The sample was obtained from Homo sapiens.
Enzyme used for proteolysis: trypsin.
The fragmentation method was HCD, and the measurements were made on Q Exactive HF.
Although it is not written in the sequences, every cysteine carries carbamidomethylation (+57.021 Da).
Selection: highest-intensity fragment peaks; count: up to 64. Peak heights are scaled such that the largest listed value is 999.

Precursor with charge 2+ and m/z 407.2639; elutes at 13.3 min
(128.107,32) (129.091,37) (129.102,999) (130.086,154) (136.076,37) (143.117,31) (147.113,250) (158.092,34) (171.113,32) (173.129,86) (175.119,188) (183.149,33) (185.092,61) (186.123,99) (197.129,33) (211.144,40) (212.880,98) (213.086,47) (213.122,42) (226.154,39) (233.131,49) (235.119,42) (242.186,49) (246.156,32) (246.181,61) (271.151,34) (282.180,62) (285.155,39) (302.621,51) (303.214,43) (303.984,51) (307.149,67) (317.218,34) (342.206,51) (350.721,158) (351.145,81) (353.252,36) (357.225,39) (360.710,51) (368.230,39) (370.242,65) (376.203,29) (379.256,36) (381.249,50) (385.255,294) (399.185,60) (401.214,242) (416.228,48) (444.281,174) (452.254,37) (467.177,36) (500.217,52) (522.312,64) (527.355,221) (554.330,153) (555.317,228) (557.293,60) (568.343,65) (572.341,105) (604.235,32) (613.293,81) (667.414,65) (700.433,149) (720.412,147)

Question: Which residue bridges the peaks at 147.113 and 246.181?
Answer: The spacing of 99.068 matches valine (V), whose residue mass is 99.068.

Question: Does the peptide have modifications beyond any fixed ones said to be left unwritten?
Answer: No, there is none to report.

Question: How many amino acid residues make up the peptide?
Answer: Length: 7 residues.

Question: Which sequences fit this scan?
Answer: {"IKQPTVK": "99%"}

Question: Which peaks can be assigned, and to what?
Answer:
m/z 129.102: y1-H2O
m/z 130.086: y1-NH3
m/z 147.113: y1
m/z 242.186: b2
m/z 246.181: y2
m/z 342.206: y6-NH3 2+
m/z 350.721: y6 2+
m/z 370.242: b3
m/z 444.281: y4
m/z 554.330: y5-H2O
m/z 555.317: y5-NH3
m/z 568.343: b5
m/z 572.341: y5
m/z 667.414: b6
m/z 700.433: y6

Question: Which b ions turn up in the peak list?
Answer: b2, b3, b5 and b6.

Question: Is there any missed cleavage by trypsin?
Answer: 1 in total, after K2.

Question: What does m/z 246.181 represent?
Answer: Ion y2 is the peak at m/z 246.181: the last 2 residues (VK), charge 1+.

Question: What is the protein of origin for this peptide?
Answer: Testican-2 (SPOCK2, Q92563), residues 121 to 127.